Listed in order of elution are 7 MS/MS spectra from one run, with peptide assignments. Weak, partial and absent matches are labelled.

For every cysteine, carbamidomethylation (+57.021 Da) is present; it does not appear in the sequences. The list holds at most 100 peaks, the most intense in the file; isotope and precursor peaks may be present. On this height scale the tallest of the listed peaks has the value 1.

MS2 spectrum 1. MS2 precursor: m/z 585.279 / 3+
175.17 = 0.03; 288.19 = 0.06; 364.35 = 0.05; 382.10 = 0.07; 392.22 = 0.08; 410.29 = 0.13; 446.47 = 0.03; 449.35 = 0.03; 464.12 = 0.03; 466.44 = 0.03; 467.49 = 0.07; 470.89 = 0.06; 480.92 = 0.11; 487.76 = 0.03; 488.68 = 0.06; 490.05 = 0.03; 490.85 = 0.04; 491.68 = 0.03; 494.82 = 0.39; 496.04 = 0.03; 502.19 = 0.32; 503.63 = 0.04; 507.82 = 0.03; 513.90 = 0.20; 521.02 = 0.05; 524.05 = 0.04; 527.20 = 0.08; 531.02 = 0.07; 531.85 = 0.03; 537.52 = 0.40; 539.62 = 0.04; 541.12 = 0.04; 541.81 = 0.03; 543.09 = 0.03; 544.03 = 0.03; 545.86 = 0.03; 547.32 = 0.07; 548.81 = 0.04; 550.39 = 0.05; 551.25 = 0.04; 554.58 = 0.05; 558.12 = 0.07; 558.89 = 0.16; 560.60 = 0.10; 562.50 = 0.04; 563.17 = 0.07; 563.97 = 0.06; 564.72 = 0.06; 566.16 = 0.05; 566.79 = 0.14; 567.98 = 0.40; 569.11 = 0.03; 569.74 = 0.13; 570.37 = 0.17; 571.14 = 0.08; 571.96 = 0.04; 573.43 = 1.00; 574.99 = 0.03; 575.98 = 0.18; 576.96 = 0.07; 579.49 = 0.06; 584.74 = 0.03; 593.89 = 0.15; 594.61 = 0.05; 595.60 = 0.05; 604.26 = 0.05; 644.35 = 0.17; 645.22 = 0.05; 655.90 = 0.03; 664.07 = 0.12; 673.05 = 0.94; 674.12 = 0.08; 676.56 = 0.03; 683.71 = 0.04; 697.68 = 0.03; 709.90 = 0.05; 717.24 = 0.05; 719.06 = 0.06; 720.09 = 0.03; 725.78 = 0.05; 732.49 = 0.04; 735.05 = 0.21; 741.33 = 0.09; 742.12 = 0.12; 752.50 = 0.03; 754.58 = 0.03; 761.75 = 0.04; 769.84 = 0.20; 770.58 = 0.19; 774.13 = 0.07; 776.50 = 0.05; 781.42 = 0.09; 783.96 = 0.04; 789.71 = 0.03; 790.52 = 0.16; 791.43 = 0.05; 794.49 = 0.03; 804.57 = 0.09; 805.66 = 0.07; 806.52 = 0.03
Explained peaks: [(175.17, "y1"), (547.32, "y5"), (804.57, "y7"), (480.92, "y8^2+"), (593.89, "y10^2+"), (644.35, "y11^2+"), (673.05, "y12^2+"), (741.33, "y13^2+"), (494.82, "y13^3+"), (769.84, "y14^2+"), (513.90, "y14^3+"), (537.52, "y15^3+"), (410.29, "b5"), (567.98, "b7"), (790.52, "b16^2+"), (664.07, "y12-18^2+"), (781.42, "b16-18^2+"), (569.11, "b7 13C")]
Proposed peptide: GSAGHGTPERQETAAER
Match confidence: 99%
Share of listed intensity explained: 39% | Measured neutral mass: 1752.815 Da | Order taken from the database: G1-S2, P8-E9, Q11-E12, T13-E16

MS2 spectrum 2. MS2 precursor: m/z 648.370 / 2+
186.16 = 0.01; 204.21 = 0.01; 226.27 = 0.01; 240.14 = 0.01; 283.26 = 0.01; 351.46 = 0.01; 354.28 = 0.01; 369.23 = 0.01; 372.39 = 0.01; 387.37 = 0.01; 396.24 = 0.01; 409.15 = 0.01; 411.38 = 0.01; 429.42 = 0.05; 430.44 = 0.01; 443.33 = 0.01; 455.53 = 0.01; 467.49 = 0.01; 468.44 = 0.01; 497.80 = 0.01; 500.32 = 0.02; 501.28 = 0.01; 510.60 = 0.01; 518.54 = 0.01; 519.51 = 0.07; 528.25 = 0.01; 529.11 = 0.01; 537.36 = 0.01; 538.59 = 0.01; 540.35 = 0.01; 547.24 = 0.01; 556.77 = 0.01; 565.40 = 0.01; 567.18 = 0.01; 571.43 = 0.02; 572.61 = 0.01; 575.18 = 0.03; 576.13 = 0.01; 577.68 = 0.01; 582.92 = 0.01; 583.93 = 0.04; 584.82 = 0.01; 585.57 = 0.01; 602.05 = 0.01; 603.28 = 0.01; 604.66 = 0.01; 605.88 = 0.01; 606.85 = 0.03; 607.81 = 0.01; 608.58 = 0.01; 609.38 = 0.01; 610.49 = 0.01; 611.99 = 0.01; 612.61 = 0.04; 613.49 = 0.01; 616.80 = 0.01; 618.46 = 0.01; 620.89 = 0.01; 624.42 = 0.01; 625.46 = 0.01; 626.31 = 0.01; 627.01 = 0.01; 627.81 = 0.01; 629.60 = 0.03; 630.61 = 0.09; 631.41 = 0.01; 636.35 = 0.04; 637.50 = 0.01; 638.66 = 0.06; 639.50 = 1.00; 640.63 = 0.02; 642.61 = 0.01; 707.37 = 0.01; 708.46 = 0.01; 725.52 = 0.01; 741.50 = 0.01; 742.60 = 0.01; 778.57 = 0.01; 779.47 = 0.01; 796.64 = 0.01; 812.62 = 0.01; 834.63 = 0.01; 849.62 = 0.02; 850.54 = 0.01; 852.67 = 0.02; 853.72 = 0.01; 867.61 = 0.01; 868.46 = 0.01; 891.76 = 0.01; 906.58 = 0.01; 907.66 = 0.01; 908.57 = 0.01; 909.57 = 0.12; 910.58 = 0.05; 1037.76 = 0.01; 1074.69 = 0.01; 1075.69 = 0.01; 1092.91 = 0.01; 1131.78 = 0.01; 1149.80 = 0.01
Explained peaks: [(429.42, "y4"), (500.32, "y5"), (583.93, "y12^2+"), (571.43, "b5"), (636.35, "y7-18"), (849.62, "b9-18"), (639.50, "precursor-18^2+"), (430.44, "y4 13C"), (501.28, "y5 13C"), (572.61, "b5 13C"), (637.50, "y7-18 13C")]
Proposed peptide: EALEKAGPAPKGK
Match confidence: 90%
Share of listed intensity explained: 56% | Measured neutral mass: 1294.725 Da | Order taken from the database: A2-K5, A6-P8, P10-K13

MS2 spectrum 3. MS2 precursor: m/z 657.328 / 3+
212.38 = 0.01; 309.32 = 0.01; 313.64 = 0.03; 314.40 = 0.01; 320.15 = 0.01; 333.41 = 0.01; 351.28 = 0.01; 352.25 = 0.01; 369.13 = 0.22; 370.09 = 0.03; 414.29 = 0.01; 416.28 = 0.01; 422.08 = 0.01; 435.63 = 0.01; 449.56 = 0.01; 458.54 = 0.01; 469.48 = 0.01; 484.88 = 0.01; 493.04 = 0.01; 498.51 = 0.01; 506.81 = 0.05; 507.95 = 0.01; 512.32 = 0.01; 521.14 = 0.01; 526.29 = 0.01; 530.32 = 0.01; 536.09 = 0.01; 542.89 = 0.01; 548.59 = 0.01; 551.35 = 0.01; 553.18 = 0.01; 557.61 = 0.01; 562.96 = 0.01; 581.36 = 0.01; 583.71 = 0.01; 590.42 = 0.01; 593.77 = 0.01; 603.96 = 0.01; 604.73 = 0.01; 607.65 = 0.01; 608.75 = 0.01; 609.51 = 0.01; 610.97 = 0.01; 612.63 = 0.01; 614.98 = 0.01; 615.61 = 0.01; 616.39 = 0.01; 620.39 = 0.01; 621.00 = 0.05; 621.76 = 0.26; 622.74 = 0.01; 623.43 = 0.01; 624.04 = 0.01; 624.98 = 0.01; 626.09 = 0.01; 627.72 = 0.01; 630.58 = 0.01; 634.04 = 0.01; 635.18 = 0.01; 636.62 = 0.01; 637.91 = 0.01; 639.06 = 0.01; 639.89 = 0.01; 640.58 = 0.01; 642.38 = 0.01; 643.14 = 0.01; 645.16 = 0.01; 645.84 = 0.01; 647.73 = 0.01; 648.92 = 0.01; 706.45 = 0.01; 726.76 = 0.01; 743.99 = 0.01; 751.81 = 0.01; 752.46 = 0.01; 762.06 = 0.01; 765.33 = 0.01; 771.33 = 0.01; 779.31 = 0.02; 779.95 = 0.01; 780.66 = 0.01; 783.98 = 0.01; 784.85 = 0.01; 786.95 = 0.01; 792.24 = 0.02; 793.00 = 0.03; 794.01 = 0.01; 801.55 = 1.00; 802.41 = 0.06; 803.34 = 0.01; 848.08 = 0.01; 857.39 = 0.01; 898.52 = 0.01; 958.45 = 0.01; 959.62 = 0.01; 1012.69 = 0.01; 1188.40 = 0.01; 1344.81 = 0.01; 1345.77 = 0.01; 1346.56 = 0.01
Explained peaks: [(369.13, "y3"), (779.31, "y15^2+"), (506.81, "b8^2+"), (801.55, "b15^2+"), (370.09, "y3 13C")]
Proposed peptide: TRRPKEEDTSAGTGDPPR
Match confidence: 60%
Measured neutral mass: 1968.962 Da

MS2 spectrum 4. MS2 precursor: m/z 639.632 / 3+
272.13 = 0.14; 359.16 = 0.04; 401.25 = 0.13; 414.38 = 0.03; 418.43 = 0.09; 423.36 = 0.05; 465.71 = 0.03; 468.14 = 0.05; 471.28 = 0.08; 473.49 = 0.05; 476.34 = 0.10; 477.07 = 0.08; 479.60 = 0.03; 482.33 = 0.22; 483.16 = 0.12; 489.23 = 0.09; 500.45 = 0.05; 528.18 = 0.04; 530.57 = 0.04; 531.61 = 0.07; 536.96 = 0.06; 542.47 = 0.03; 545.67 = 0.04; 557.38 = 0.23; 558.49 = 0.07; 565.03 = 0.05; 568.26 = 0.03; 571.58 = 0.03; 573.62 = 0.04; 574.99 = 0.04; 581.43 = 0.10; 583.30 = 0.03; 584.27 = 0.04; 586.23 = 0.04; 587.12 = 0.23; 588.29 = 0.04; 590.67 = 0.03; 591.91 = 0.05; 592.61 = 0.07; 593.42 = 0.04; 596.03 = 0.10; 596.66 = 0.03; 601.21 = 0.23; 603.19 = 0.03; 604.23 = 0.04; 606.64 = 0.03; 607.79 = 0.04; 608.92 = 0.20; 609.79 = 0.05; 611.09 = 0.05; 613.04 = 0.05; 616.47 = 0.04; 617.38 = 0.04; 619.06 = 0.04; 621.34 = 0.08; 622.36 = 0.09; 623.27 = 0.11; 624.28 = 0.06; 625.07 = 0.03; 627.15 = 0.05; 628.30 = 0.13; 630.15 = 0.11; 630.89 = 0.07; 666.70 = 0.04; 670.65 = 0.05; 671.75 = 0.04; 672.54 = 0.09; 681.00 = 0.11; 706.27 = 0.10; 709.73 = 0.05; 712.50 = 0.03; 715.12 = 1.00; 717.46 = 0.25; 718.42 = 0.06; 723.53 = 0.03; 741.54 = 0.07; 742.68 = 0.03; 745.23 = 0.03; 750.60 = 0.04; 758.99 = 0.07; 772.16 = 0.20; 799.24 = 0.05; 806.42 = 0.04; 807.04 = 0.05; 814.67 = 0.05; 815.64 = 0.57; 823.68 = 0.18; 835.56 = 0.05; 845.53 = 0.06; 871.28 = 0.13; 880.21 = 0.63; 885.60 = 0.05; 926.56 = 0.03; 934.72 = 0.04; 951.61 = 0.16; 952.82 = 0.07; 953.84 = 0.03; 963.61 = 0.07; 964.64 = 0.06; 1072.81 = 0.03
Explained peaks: [(272.13, "y2"), (401.25, "y3"), (500.45, "y4"), (557.38, "y5"), (717.46, "y6"), (845.53, "y7"), (715.12, "y12^2+"), (477.07, "y12^3+"), (772.16, "y13^2+"), (815.64, "y14^2+"), (880.21, "y15^2+"), (587.12, "y15^3+"), (489.23, "b5"), (586.23, "b6"), (601.21, "b11^2+"), (681.00, "b12^2+"), (823.68, "b15^2+"), (482.33, "y4-18"), (471.28, "b5-18 or y12-18^3+"), (558.49, "y5 13C"), (718.42, "y6 13C")]
Proposed peptide: SAESNPKTQEQCGVEPR
Match confidence: 99%
Share of listed intensity explained: 50% | Measured neutral mass: 1915.874 Da | Order taken from the database: S1-A2, K7-E10, P16-R17

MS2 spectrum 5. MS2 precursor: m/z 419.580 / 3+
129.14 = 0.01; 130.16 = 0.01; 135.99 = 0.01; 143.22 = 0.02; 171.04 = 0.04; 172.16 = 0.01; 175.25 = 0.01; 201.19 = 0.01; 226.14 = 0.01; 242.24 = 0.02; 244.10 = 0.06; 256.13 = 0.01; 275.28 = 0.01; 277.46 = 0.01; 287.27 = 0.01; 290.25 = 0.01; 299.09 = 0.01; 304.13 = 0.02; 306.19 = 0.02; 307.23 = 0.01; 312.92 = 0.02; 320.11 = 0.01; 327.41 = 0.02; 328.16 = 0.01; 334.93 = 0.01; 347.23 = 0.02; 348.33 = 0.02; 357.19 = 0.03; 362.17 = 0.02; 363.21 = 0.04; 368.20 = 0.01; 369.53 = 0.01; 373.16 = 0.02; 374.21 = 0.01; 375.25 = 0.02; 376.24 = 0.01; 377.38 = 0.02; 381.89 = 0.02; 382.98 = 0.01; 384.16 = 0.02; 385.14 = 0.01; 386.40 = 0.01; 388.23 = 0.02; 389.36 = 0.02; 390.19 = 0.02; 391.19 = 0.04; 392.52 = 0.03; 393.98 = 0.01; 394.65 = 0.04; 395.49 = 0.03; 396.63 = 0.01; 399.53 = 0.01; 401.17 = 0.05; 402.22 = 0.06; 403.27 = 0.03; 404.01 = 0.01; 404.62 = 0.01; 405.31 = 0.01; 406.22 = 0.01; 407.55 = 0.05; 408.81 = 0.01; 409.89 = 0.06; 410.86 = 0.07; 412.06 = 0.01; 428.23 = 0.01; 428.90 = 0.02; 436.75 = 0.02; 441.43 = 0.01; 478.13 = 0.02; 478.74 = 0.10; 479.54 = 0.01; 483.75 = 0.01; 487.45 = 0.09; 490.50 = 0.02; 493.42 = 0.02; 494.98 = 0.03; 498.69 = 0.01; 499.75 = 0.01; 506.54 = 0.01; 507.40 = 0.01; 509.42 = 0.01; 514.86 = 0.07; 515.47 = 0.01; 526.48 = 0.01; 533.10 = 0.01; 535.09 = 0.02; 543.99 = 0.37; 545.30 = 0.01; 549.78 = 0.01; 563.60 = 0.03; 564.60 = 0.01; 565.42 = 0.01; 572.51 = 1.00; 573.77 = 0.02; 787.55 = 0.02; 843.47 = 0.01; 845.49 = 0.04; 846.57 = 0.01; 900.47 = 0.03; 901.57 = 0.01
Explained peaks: none made
Proposed peptide: GGELSMVILLPK
Match confidence: 35%
Measured neutral mass: 1255.718 Da

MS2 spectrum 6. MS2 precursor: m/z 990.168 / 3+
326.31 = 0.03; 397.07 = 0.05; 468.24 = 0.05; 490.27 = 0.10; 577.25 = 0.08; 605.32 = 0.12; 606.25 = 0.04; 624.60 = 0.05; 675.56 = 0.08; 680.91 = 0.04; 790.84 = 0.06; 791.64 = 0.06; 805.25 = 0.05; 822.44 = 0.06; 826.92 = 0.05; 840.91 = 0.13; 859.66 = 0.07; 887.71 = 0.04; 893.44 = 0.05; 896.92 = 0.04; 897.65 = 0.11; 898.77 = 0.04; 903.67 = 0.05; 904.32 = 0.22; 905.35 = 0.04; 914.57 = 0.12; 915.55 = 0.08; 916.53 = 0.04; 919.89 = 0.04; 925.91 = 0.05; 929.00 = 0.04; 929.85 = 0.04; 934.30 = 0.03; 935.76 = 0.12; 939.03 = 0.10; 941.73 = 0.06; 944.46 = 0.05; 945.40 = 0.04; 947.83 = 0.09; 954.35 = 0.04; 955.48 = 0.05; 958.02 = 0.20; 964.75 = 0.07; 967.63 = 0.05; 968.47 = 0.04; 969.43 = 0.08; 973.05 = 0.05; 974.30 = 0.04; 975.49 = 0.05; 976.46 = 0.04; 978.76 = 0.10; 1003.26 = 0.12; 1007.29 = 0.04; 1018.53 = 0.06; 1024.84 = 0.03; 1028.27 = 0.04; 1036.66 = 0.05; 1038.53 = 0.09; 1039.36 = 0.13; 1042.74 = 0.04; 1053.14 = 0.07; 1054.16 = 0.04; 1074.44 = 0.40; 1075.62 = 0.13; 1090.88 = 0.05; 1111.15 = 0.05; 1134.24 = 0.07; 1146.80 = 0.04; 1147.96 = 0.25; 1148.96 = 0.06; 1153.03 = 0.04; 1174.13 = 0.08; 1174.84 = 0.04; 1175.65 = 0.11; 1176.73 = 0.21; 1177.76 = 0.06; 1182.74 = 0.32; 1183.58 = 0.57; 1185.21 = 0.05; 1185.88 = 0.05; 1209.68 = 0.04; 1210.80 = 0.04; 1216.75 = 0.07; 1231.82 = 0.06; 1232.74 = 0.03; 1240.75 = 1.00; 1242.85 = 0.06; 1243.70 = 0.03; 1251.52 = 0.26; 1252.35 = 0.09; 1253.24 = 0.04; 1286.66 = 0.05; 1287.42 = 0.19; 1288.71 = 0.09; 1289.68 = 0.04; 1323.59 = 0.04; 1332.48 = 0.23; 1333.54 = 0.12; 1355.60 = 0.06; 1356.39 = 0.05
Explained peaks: [(490.27, "y4"), (822.44, "y7"), (893.44, "y8"), (1182.74, "y22^2+"), (1251.52, "y23^2+"), (1286.66, "y24^2+"), (397.07, "b3"), (468.24, "b4"), (605.32, "b5"), (1038.53, "b19^2+"), (1074.44, "b20^2+"), (1147.96, "b21^2+"), (1288.71, "b24^2+"), (1332.48, "b12-18"), (675.56, "b12^2+ or y6"), (1003.26, "b9 or b18^2+"), (606.25, "b5 13C")]
Proposed peptide: VCHAHPTLSEAFREANLAAAFGKPINF
Match confidence: 99%
Share of listed intensity explained: 25% | Measured neutral mass: 2967.482 Da | Order taken from the database: V1-H3, P6-A19, G22-K23, I25-F27

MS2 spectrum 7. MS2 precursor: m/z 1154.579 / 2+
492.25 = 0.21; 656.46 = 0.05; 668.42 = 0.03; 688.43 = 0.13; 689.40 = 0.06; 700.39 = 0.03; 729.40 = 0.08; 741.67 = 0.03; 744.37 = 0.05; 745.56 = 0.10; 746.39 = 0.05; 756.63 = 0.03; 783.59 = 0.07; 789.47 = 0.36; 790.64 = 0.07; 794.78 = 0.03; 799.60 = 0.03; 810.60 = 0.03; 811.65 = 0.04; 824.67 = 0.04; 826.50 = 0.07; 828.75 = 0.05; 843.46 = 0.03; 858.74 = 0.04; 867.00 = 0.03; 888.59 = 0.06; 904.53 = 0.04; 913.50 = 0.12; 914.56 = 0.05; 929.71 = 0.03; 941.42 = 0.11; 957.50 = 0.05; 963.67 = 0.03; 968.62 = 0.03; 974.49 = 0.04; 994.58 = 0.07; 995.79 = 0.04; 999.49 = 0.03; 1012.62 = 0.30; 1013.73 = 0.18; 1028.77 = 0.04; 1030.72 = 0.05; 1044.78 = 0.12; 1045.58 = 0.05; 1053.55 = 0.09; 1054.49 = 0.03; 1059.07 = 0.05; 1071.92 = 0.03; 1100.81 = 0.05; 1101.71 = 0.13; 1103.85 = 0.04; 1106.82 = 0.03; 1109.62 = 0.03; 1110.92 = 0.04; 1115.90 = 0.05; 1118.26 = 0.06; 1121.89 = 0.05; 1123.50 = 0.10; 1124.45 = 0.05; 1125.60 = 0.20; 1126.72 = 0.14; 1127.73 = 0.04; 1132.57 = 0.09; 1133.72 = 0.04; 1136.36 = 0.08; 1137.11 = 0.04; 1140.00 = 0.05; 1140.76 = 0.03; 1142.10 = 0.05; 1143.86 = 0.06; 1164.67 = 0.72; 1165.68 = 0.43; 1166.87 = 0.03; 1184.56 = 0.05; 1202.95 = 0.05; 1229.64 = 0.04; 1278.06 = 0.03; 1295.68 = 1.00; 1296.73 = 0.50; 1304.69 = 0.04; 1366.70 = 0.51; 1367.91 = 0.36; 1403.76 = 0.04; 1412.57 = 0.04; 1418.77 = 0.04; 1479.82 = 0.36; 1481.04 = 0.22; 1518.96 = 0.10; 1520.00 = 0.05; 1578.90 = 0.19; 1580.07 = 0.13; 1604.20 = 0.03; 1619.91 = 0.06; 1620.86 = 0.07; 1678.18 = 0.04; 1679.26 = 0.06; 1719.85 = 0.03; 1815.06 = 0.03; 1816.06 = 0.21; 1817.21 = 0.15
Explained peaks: none made
Proposed peptide: no reliable match
Measured neutral mass: 2307.143 Da

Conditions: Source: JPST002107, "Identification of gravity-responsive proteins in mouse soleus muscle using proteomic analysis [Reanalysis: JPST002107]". Sample from Mus musculus. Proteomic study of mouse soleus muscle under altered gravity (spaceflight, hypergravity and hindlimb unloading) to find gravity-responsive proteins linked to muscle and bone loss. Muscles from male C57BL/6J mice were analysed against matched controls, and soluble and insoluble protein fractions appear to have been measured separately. The digestion used trypsin. Tandem mass spectra were obtained on LTQ Orbitrap Elite by means of CID fragmentation. The fragment scans are low resolution (about ±0.5 m/z).